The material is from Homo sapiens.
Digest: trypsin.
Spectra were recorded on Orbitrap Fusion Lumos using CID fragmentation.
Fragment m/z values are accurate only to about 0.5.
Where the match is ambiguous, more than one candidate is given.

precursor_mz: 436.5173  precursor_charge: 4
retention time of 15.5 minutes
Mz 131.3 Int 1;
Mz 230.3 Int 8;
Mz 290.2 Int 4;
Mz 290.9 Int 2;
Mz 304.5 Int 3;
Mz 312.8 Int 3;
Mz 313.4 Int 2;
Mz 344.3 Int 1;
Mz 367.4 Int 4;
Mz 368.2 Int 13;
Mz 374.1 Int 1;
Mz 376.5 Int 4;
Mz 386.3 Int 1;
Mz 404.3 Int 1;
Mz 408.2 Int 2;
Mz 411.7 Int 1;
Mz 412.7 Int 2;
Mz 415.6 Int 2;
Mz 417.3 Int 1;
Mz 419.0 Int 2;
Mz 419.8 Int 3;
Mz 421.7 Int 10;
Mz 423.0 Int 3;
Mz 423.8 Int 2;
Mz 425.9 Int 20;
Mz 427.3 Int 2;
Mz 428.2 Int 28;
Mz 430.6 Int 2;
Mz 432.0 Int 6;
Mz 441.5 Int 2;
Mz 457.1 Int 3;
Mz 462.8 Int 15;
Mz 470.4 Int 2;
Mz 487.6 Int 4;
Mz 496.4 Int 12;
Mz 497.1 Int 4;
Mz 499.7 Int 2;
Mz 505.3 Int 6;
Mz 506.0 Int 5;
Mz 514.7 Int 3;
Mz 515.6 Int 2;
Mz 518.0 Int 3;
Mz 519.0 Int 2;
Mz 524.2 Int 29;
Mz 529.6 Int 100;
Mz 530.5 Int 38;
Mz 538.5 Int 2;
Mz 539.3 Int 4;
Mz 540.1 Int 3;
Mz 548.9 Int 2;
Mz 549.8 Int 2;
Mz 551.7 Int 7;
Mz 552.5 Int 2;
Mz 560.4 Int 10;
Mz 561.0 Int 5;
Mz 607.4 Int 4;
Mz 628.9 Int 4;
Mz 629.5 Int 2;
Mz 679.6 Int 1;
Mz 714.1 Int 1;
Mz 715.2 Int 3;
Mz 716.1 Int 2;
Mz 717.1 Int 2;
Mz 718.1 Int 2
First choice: [TMT6plex]-RTHQEEK[TMT6plex]K[TMT6plex]
Assignment confidence: 0.99
Modified residues: a TMT 6/10/11-plex tag on the N-terminus, a TMT 6/10/11-plex tag on K7 and a TMT 6/10/11-plex tag on K8; Error: -0.4 ppm; Intensity explained: 8%; Backbone bonds with an ion: 4 of 7; Source protein: Septin-11 (SEPTIN11, Q9NVA2); Taxon: Homo sapiens; Observed mass: 1742.040 Da; Order taken from the database: R1-T2
What each peak is:
  496.4 y4++
  560.4 y5++
  506.0 b6++
  607.4 b3-NH3+
  628.9 y6++